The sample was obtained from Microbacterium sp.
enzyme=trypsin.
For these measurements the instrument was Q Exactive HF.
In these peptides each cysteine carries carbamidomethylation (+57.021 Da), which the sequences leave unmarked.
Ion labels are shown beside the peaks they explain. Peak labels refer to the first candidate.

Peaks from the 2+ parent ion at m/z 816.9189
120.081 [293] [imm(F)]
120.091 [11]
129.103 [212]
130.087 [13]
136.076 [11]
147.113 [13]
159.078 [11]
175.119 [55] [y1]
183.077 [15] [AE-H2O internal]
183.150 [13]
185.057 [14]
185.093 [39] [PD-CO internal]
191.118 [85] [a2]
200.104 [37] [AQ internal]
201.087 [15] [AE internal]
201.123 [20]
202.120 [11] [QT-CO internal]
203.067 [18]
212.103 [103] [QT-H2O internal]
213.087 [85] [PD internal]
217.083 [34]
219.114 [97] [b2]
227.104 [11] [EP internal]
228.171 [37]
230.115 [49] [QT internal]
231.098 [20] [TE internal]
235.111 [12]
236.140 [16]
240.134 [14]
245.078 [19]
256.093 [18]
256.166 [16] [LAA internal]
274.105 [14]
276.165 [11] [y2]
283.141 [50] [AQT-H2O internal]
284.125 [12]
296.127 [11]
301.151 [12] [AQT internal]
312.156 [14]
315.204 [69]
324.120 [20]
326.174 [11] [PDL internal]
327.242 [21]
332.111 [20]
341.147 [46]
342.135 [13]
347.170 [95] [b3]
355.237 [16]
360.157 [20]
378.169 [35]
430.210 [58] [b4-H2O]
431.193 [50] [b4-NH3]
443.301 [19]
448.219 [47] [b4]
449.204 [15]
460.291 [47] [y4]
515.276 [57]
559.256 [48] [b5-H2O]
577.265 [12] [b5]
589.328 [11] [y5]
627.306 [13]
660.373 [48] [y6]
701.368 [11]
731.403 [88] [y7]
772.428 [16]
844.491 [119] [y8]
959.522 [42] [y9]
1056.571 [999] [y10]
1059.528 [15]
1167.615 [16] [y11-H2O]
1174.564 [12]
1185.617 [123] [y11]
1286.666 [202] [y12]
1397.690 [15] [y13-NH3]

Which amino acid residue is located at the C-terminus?
That is arginine (R).

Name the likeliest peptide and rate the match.
FAQTEPDLAAELATR [99%]